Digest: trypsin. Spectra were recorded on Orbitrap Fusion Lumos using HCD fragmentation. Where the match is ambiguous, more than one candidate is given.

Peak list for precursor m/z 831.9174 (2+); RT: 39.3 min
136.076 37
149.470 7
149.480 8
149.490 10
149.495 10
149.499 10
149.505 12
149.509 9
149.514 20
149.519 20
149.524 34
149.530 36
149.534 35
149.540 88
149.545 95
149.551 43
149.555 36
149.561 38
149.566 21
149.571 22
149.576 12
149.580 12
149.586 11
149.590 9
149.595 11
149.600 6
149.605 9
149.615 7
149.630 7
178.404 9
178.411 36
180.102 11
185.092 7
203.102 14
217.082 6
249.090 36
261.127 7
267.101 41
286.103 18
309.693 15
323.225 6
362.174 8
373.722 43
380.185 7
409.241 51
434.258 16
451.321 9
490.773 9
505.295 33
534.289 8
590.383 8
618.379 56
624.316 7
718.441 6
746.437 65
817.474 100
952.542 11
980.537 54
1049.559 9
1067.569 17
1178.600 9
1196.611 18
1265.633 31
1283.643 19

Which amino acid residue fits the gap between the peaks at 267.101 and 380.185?
Spacing 113.084 -> leucine or isoleucine (L/I), residue mass 113.084.

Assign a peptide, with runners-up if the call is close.
* [TMTpro]-EAIQAYSESLM[Oxidation]T, near certain, 99%

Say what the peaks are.
Imm-Y: 136.076
y2-CH4SO: 203.102
y2-H2O: 249.090
y2: 267.101
y3-H2O: 362.174
y3: 380.185
b1: 434.258
b2: 505.295
a3: 590.383
b3: 618.379
a4: 718.441
b4: 746.437
b5: 817.474
a6: 952.542
b6: 980.537
b7-H2O: 1049.559
b7: 1067.569
b8-H2O: 1178.600
b8: 1196.611
b9-H2O: 1265.633
b9: 1283.643